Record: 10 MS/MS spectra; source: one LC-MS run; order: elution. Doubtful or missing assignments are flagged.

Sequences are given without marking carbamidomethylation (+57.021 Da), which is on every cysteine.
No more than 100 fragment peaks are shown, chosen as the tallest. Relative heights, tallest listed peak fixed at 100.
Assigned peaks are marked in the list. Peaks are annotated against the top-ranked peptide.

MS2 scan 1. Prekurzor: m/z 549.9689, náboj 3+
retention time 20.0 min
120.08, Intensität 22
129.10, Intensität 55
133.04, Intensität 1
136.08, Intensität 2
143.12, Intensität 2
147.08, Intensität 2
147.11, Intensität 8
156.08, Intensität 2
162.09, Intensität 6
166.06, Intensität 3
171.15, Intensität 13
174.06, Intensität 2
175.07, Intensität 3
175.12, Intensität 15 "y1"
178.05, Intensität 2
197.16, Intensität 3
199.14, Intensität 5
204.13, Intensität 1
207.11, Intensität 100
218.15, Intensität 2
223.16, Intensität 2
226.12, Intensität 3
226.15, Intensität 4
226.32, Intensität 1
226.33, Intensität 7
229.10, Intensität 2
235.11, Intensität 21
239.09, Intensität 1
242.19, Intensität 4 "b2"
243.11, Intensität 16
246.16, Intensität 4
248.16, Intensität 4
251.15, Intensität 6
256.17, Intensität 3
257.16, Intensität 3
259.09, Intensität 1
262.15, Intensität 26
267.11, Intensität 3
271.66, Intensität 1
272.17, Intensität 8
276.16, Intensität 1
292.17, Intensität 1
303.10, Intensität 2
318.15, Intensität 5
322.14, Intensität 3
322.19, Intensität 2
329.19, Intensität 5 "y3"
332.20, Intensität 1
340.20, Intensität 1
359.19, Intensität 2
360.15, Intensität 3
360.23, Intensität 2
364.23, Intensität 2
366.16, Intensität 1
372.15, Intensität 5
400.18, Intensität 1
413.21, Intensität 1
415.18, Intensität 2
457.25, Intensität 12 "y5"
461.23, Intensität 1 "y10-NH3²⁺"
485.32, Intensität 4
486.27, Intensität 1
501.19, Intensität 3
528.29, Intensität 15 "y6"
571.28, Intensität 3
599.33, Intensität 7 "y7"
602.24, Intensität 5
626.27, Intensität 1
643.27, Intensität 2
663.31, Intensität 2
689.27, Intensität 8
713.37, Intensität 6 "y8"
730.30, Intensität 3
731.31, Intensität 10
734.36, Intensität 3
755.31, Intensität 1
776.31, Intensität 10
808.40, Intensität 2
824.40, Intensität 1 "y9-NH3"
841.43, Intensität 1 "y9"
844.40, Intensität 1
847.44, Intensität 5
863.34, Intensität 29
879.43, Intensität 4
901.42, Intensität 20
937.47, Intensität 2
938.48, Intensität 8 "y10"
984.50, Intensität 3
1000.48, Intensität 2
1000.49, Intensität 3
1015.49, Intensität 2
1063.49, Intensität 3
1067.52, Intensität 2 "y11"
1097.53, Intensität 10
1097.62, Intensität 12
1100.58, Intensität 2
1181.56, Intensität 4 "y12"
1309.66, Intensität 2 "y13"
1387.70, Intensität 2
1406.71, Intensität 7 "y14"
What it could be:
* KLPKNEPQNAAGAPGR [0.90]
Elemental formula: C70H118N24O22
Apparently also in the isolation window: VVGICGTHEK (2+), giving 147.11 (y1); 199.14 (b2); 256.17 (b3); 276.16 (y2); 413.21 (y3); 571.28 (y5); 731.31 (y6); 844.40 (y7); 901.42 (y8); 1000.49 (y9)

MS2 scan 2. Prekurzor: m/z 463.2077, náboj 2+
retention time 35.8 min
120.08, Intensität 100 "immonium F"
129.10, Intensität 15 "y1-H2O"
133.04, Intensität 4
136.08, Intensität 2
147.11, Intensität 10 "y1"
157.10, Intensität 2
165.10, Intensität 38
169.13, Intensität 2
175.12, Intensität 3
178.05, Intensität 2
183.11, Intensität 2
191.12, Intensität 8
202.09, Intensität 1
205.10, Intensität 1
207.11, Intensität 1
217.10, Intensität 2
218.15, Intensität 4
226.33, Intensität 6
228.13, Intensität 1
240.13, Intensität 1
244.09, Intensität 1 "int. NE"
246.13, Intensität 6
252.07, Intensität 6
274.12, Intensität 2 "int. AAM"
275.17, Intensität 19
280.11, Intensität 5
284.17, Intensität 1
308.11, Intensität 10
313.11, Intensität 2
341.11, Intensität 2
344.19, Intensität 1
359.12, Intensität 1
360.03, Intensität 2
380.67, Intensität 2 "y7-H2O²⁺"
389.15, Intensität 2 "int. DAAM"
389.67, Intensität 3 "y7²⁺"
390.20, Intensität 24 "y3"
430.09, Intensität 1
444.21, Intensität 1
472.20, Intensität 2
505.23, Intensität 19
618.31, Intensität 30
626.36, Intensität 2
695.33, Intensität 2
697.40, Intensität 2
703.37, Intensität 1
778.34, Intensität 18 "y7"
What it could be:
* FDAAMNEK [0.70]

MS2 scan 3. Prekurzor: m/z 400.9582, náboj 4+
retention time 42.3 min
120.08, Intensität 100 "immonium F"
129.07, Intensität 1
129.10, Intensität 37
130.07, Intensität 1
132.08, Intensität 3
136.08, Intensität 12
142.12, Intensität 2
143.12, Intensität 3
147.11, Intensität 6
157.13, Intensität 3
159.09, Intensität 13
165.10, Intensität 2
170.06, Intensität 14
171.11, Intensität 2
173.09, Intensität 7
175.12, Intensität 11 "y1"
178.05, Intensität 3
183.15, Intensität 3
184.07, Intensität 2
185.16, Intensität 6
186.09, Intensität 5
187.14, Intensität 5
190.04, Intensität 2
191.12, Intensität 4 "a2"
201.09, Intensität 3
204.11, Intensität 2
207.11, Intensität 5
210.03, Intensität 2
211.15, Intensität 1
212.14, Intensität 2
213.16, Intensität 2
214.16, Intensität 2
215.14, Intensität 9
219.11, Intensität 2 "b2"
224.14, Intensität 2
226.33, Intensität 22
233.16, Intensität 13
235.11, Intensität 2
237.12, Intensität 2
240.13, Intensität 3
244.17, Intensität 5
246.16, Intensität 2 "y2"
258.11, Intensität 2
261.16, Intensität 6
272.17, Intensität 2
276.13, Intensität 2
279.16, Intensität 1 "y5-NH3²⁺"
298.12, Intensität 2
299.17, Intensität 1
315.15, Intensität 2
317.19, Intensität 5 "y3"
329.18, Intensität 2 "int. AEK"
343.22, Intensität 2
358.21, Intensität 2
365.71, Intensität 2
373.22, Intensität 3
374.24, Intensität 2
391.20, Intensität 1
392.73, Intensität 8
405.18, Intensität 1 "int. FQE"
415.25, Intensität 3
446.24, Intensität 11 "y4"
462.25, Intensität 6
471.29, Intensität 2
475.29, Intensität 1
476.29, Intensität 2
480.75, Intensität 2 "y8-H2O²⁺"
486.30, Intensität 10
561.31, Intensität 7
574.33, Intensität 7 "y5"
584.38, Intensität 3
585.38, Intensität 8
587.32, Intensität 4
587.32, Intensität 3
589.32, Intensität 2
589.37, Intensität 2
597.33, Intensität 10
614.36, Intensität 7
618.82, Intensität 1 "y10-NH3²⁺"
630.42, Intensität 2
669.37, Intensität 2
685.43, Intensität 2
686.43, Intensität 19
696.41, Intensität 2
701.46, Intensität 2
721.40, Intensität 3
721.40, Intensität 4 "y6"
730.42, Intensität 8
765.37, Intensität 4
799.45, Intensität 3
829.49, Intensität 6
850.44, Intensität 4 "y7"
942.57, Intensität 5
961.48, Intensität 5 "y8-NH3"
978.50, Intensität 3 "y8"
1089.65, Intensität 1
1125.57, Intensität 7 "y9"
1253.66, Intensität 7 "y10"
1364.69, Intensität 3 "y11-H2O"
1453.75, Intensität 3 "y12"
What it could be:
* FAEKFQEFKEAAR [0.99]
Elemental formula: C74H109N19O21

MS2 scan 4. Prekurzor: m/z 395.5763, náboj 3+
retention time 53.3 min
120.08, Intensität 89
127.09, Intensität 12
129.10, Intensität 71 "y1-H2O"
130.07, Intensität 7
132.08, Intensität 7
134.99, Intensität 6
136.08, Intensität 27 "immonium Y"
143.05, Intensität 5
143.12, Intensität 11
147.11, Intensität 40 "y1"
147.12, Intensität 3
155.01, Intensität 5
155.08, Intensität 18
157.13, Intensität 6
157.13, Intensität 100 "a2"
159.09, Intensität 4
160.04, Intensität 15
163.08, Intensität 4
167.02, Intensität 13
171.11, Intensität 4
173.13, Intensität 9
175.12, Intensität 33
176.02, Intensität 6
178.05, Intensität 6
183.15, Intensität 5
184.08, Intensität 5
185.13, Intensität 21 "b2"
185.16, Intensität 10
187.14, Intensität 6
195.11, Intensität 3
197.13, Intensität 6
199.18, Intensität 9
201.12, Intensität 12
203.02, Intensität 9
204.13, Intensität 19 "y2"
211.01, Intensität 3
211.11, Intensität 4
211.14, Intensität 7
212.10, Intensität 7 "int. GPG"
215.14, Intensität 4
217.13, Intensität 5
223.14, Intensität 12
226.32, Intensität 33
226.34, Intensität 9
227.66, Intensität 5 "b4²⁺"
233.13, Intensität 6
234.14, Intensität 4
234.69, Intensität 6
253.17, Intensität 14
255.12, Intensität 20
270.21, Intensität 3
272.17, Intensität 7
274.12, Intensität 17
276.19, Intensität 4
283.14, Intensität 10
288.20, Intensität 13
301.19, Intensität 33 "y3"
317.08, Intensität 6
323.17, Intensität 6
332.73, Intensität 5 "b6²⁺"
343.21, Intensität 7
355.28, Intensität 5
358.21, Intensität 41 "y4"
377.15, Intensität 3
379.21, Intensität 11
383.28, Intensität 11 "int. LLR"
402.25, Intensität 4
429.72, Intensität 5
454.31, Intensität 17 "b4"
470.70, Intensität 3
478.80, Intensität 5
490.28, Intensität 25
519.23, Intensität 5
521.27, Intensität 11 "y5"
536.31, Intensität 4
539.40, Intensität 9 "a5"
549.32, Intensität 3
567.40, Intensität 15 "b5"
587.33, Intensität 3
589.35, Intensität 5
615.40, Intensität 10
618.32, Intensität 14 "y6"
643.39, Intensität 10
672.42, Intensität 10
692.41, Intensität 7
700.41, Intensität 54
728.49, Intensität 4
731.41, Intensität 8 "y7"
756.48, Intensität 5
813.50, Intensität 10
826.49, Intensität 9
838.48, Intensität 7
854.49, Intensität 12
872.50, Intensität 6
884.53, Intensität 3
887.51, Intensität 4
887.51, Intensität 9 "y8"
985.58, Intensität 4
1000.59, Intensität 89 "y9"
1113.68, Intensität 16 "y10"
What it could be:
* ALLRLPYGPGK [0.99]
Elemental formula: C56H93N15O13

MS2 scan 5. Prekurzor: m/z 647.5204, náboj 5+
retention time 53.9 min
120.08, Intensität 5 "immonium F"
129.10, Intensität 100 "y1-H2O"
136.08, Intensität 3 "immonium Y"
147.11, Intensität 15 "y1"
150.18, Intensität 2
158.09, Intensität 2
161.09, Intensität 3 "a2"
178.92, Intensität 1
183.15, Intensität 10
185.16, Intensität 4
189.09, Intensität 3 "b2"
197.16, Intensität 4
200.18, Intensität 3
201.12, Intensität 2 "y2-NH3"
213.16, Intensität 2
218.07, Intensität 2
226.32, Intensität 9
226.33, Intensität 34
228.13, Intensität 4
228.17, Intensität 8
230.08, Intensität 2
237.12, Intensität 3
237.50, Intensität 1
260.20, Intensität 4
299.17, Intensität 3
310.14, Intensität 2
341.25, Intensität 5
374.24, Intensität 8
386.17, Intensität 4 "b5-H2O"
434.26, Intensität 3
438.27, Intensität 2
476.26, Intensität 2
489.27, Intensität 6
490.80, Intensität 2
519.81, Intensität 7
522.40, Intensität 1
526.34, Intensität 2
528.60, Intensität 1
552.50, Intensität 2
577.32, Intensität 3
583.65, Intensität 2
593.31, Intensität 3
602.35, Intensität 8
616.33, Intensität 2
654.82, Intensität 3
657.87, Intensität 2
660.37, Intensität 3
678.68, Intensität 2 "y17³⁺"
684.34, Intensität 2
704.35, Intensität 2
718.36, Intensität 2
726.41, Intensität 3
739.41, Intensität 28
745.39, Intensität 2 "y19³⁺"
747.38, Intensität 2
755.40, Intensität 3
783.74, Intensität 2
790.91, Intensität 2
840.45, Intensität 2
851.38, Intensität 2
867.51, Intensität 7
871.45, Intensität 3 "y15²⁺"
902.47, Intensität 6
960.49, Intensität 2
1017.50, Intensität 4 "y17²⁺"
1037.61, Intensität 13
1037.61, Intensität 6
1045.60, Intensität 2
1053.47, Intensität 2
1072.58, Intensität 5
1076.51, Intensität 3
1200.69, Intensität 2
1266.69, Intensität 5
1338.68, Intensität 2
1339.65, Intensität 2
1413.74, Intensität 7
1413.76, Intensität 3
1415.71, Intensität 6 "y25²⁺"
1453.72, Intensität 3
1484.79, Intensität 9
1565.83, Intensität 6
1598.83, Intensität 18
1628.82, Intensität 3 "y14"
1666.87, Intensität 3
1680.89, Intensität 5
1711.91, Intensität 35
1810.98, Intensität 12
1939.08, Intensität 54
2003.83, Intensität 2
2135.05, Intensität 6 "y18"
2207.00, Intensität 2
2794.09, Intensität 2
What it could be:
* STGGTPPDSSLVTYELHSRPEQDKFSQAAK [0.90]
Elemental formula: C139H217N39O50
Apparently also in the isolation window: KVINAFNDGLKHLDNLK (3+), giving 228.17 (b2); 260.20 (y2); 341.25 (b3); 374.24 (y3); 489.27 (y4); 526.34 (b5); 602.35 (y5); 739.41 (y6); 867.51 (y7); 902.47 (b8); 1037.61 (y9); 1072.58 (b10); 1266.69 (y11); 1413.74 (y12); 1484.79 (y13); 1598.83 (y14); 1711.91 (y15); 1810.98 (y16)

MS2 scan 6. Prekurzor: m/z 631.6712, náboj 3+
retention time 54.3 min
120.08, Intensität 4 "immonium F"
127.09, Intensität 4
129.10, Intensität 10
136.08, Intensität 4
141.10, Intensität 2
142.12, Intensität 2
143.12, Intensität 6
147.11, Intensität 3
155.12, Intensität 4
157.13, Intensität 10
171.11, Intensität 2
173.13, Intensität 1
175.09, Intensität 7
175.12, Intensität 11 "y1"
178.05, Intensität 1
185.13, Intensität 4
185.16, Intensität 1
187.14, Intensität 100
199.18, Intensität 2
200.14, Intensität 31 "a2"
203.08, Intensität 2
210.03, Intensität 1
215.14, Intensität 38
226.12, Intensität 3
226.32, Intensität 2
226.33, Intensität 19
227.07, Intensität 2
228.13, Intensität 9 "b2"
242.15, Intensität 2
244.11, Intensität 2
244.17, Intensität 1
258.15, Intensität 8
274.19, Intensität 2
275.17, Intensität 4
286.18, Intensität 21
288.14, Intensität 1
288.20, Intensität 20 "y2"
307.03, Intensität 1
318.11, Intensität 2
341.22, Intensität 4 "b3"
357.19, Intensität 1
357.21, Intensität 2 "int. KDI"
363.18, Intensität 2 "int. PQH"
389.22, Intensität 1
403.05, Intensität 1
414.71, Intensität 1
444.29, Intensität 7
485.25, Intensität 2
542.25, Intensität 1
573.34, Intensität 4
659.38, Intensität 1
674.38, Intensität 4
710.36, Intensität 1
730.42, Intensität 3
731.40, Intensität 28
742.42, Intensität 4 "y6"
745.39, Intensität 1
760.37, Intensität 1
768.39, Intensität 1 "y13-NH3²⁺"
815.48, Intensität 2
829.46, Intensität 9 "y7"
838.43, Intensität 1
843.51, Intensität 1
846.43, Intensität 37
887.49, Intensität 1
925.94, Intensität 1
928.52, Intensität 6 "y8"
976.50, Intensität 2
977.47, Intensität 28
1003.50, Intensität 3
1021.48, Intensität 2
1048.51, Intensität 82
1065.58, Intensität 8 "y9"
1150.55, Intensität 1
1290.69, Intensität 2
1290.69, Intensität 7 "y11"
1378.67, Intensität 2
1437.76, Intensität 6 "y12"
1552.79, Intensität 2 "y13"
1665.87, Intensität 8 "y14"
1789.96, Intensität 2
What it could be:
* NILDFPQHVSPNKDIR [0.99]
Elemental formula: C84H133N25O25

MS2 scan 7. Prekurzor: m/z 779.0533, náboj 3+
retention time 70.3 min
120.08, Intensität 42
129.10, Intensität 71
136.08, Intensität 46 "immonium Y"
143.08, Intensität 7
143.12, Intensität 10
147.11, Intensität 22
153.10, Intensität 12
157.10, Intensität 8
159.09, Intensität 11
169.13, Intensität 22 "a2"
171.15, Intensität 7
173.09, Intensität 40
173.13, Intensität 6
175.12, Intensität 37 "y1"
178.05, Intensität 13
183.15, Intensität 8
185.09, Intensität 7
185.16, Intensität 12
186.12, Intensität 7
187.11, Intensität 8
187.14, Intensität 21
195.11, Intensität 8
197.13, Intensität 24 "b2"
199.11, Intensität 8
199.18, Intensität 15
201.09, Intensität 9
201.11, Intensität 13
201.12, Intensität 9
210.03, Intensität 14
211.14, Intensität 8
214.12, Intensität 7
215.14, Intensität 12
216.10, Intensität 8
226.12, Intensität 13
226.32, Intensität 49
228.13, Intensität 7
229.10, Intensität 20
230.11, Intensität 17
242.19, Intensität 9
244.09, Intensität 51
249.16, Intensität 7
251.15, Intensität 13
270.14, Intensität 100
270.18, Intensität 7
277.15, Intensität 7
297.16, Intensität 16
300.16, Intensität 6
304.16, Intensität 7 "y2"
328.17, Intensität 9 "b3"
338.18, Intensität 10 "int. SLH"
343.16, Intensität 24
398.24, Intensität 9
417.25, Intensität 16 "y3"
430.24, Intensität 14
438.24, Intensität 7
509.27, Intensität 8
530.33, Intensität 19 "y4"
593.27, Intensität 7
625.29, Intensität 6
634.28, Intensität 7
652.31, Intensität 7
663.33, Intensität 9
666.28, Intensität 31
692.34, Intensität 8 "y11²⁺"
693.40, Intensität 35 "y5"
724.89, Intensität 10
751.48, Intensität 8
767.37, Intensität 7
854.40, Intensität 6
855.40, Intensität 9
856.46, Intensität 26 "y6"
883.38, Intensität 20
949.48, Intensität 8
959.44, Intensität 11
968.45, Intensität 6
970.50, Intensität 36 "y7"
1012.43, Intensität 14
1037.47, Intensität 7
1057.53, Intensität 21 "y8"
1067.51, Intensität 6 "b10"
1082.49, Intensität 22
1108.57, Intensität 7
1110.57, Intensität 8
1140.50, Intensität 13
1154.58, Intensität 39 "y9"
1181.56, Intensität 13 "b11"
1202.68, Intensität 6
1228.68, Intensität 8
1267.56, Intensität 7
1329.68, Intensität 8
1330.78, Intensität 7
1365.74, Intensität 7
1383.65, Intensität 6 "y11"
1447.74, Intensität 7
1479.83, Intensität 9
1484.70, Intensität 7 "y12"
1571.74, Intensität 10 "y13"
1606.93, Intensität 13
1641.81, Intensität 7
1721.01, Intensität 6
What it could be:
* VPMVSLHSTDNPSNYYILER [0.99]
Elemental formula: C103H159N27O33S

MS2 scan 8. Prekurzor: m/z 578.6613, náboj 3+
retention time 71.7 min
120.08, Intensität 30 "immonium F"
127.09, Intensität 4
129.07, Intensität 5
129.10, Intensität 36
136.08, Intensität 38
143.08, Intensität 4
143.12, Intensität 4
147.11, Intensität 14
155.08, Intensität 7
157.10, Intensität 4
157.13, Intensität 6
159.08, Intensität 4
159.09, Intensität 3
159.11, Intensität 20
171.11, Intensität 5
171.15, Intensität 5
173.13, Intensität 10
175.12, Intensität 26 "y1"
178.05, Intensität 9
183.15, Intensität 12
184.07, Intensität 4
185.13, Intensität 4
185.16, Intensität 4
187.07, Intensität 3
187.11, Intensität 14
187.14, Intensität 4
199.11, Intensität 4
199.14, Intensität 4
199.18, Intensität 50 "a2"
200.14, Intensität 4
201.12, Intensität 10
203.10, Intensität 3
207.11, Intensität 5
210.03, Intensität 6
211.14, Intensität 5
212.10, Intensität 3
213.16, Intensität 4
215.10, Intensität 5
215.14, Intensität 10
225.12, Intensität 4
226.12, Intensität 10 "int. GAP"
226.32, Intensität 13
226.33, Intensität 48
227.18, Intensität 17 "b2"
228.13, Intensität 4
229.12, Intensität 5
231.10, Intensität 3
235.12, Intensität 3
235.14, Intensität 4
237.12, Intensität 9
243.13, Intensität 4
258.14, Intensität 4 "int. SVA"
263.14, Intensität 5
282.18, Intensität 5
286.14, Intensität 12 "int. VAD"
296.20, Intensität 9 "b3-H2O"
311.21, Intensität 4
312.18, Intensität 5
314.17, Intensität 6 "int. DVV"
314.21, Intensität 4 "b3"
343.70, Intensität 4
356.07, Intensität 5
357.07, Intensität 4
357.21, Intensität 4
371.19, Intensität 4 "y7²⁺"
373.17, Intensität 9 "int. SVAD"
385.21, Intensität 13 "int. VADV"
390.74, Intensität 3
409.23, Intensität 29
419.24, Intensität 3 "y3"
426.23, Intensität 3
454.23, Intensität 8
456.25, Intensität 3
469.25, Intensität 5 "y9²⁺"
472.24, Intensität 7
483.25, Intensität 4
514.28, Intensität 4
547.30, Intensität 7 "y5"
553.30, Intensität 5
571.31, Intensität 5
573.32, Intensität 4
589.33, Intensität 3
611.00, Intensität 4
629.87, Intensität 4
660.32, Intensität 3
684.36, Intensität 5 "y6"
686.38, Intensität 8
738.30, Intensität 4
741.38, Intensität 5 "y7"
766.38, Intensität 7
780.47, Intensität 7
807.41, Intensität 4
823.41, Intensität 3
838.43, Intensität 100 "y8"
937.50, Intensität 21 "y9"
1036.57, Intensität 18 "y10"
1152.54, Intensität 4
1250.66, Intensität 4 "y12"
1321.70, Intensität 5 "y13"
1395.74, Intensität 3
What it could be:
* ILSVADVVVPGHGAPFR [0.99]
Elemental formula: C80H128N22O21

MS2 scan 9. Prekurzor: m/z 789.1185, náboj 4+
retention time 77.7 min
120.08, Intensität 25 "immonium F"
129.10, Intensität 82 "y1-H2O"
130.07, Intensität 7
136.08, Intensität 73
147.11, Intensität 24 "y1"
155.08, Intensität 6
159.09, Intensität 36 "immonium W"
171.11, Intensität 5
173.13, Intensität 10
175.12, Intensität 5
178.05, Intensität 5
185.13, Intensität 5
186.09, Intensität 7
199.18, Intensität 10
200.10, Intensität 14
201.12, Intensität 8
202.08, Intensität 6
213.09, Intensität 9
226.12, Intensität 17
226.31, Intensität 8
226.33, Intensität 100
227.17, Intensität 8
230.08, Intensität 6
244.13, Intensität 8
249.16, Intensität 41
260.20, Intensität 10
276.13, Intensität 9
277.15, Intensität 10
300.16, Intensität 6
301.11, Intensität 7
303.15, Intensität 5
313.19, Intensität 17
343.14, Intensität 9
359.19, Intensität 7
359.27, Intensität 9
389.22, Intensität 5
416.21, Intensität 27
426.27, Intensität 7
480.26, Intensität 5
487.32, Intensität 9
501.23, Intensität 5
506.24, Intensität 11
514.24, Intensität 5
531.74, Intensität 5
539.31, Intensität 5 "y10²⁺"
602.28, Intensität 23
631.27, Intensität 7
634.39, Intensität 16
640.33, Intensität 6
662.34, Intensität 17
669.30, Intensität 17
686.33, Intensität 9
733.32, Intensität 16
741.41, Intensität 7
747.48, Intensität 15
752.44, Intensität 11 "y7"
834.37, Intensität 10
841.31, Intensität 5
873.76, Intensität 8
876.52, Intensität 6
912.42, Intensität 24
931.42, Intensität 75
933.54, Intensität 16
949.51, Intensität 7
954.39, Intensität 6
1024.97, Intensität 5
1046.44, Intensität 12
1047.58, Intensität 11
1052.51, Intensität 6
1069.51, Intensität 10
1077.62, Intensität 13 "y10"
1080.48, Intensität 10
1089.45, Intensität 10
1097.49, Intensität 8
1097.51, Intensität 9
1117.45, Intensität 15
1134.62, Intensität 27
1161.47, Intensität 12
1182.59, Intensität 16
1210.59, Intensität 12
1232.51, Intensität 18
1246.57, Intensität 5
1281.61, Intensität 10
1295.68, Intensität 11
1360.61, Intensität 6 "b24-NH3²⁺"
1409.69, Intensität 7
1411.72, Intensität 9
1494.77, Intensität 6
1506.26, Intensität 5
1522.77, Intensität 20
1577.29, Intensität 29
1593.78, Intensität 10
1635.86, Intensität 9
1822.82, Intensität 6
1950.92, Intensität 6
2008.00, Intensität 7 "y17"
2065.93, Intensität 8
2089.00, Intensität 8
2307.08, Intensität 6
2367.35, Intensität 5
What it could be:
* STSGPGMPMNWPQFEEWNPDLPHTAAKK [0.60]
Apparently also in the isolation window: IYDM[Oxidation]DKDGYISNGELFQVLK (3+), giving 260.20 (y2); 277.15 (b2); 359.27 (y3); 487.32 (y4); 634.39 (y5); 747.48 (y6); 876.52 (y7); 933.54 (y8); 954.39 (b8); 1047.58 (y9); 1117.45 (b9); 1134.62 (y10)

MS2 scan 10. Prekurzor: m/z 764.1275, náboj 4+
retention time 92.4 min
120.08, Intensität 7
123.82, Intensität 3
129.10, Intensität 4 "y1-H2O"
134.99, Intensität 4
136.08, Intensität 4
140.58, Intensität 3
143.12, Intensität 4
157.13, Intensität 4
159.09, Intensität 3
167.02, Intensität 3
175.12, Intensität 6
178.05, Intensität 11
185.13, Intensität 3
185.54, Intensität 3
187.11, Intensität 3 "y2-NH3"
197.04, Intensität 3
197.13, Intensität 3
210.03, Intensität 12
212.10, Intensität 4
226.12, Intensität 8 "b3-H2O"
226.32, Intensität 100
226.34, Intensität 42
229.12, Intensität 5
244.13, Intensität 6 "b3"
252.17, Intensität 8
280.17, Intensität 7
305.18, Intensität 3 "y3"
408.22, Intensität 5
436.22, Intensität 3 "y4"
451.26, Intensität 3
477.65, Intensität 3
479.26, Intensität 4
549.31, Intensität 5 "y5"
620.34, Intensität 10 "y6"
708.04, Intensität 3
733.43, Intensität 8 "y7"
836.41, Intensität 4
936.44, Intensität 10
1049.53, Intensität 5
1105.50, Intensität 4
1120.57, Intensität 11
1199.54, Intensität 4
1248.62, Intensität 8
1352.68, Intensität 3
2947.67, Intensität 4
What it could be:
* GSVLPDSDKKADCTITMADSDLLALMTGK [0.60]

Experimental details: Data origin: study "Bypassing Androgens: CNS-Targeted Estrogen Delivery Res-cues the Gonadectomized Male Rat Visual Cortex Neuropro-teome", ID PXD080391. The sample was obtained from Rattus norvegicus. Conditions of this sample: strain: Brown Norway; material: visual cortex. The proteins underwent trypsin digestion. Instrument = Orbitrap Exploris 480.